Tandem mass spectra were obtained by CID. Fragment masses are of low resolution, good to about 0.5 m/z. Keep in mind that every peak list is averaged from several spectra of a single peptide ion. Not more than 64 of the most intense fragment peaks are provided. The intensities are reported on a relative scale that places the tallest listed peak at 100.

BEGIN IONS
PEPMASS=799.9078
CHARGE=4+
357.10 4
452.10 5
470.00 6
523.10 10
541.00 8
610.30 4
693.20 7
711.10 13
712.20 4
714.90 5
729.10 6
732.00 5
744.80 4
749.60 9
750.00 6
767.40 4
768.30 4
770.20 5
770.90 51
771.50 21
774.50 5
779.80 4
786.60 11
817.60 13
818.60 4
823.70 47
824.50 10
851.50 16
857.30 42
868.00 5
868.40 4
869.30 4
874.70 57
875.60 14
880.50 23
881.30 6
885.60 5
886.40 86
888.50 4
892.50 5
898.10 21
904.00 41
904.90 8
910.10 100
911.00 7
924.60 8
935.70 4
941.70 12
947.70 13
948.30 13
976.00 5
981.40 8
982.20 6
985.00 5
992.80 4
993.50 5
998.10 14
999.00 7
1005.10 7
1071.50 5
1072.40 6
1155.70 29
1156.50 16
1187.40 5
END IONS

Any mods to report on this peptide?
Yes, record oxidation on M27.

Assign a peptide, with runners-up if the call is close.
IAATLASTGTPAFFVHPAEALHGDLGM[Oxidation]IESR (confidence 98%)

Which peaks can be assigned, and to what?
357.10 b4+, 770.90 y21+++, 786.60 b9+, 823.70 y23+++, 857.30 y24+++, 874.70 y16++, 886.40 y25+++, 910.10 y26+++, 924.60 y17++, 947.70 y27+++, 981.40 y28+++, 993.50 y9+, 998.10 y18++, 1071.50 y19++, 1155.70 y21++

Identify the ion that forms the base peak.
The ion y26+++ gives the peak at m/z 910.10; it corresponds to the last 26 residues (ASTGTPAFFVHPAEALHGDLGMIESR), charge 3+.